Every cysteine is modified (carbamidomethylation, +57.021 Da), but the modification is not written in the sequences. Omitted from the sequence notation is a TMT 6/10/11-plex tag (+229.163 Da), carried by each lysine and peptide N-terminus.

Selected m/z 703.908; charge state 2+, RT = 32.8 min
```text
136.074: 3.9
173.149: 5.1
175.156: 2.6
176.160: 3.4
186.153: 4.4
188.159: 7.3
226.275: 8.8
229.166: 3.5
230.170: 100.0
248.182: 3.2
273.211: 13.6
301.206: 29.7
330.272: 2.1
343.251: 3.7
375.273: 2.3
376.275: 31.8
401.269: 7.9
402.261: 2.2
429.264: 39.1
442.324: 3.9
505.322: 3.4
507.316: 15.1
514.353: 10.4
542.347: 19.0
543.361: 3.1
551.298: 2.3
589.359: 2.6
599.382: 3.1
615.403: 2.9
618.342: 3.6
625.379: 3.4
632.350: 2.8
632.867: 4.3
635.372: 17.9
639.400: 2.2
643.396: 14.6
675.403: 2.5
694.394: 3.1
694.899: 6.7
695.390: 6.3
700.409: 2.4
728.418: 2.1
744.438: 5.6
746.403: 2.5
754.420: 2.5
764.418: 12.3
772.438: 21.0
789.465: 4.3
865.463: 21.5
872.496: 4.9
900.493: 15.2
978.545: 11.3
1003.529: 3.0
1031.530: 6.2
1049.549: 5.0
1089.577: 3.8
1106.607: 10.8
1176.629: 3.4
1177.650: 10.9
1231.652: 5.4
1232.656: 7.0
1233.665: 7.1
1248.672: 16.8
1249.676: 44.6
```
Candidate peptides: {"AQLTEQMK": 0.99}
Explained intensity: 69% | Cleavages seen: 7 of 7 | Residues whose order the peaks leave open: none
Peak identities:
- cleaved tag, 230.170
- a1, 273.211
- b1, 301.206
- y1, 376.275
- a2, 401.269
- b2, 429.264
- y2, 507.316
- a3, 514.353
- b3, 542.347
- a4, 615.403
- y3-NH3, 618.342
- b4-H2O, 625.379
- y3, 635.372
- b4, 643.396
- p-H2O²⁺, 694.899
- p-NH3²⁺, 695.390
- a5, 744.438
- y4-H2O, 746.403
- b5-H2O, 754.420
- y4, 764.418
- b5, 772.438
- y5, 865.463
- a6, 872.496
- b6, 900.493
- y6, 978.545
- b7, 1031.530
- y7-NH3, 1089.577
- y7, 1106.607

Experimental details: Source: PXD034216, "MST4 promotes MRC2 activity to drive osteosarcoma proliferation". Taxonomy: Homo sapiens. Experimental condition: strain: SaOS-2; material: osteosarcoma cells; tmt mix: MST4 overexpression and empty vector control, three replicates each. The proteins had been digested by trypsin. The peptide ions were fragmented by HCD; the mass spectrometer was Orbitrap Fusion.